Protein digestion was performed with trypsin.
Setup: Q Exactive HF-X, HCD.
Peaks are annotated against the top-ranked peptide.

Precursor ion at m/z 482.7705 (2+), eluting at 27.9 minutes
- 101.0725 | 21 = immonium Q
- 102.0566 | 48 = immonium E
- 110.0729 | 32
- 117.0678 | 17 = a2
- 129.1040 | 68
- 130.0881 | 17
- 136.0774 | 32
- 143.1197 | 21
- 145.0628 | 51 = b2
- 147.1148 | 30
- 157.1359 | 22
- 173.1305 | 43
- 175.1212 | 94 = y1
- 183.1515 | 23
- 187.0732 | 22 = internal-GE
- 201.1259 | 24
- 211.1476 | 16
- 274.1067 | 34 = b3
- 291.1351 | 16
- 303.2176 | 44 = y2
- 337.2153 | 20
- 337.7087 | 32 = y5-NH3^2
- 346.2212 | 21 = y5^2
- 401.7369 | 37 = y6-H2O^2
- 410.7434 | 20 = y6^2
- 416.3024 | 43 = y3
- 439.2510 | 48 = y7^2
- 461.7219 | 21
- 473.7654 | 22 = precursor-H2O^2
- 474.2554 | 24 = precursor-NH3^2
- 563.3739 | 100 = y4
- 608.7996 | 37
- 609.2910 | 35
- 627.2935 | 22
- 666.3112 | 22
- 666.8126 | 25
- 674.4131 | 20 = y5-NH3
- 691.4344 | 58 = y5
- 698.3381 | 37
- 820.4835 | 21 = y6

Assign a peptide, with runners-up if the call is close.
SGEQFIKR, probability 99%